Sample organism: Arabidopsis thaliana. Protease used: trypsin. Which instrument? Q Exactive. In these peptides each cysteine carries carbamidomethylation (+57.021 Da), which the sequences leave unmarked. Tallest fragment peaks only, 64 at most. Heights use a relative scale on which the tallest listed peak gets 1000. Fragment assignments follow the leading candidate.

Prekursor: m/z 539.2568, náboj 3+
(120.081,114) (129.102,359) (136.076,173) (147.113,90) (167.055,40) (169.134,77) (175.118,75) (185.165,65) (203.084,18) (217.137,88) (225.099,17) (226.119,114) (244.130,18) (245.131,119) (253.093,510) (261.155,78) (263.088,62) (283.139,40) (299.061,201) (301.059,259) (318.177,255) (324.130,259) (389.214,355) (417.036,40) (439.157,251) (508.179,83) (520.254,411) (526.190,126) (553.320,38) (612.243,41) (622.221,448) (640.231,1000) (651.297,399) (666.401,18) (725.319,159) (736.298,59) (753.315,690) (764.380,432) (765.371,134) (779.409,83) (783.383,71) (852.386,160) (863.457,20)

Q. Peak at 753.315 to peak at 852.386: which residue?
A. It works out to 99.071, which fits valine (V) (residue mass 99.068).

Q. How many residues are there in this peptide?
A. Residues: 15.

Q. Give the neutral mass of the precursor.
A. That works out to 1614.749 Da: (m/z − 1.00728) × 3.

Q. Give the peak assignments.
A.
147.113: y1
261.155: y2
318.177: y3
389.214: y4
520.254: y5
651.297: y6
764.380: y7
253.093: b2
324.130: b3
439.157: b4
526.190: b5
640.231: b6
753.315: b7
852.386: b8
129.102: y1-H2O
244.130: y2-NH3
508.179: b5-H2O
622.221: b6-H2O
225.099: a2
725.319: a7
203.084: int. MA
217.137: int. IM-CO
245.131: int. IM
263.088: int. MM

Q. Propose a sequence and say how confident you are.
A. DHADSNIVIMMAGNK
P(correct): 0.99

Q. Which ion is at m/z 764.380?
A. That peak, m/z 764.380, is y7: the last 7 residues (IMMAGNK), charge 1+.

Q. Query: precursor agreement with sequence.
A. The expected m/z is 539.2571, making the error -0.5 ppm.